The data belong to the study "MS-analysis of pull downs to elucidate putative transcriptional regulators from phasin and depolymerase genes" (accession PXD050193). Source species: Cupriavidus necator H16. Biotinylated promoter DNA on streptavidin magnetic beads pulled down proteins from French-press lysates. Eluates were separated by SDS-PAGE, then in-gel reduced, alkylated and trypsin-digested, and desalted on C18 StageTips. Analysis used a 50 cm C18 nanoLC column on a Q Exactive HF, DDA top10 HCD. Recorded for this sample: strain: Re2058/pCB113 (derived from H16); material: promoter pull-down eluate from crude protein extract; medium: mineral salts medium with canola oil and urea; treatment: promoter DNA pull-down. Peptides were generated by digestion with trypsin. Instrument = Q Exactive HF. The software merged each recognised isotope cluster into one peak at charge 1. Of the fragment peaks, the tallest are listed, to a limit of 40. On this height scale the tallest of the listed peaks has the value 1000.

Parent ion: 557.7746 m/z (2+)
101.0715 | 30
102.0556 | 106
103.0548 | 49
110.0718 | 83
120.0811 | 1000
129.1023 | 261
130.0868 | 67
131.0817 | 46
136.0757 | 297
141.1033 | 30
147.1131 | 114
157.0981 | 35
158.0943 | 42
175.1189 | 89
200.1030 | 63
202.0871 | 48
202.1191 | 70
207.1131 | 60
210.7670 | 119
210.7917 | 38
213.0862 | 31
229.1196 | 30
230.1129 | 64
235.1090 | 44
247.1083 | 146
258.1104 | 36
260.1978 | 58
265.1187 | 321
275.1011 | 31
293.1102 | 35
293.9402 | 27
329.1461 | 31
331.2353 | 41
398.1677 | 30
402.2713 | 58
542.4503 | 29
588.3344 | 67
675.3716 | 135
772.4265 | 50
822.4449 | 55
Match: EYFSGEAALK
ID confidence: 99%
Lower-ranked matches: -
Calculated mass: 1113.5342 Da
Share of listed intensity explained: 71%
Bonds covered: 7 of 9
Residues the ladder does not order: E1-Y2, G5-E6
Assignments:
101.0715 | 30 unassigned
102.0556 | 106 a1
103.0548 | 49 unassigned
110.0718 | 83 unassigned
120.0811 | 1000 Imm-F
129.1023 | 261 y1-H2O
130.0868 | 67 y1-NH3
131.0817 | 46 unassigned
136.0757 | 297 Imm-Y
141.1033 | 30 unassigned
147.1131 | 114 y1
157.0981 | 35 unassigned
158.0943 | 42 unassigned
175.1189 | 89 unassigned
200.1030 | 63 unassigned
202.0871 | 48 unassigned
202.1191 | 70 unassigned
207.1131 | 60 internal FS-CO
210.7670 | 119 unassigned
210.7917 | 38 unassigned
213.0862 | 31 unassigned
229.1196 | 30 unassigned
230.1129 | 64 unassigned
235.1090 | 44 internal FS
247.1083 | 146 unassigned
258.1104 | 36 internal GEA
260.1978 | 58 y2
265.1187 | 321 a2
275.1011 | 31 b2-H2O
293.1102 | 35 b2
293.9402 | 27 unassigned
329.1461 | 31 internal GEAA
331.2353 | 41 y3
398.1677 | 30 unassigned
402.2713 | 58 y4
542.4503 | 29 unassigned
588.3344 | 67 y6
675.3716 | 135 y7
772.4265 | 50 unassigned
822.4449 | 55 y8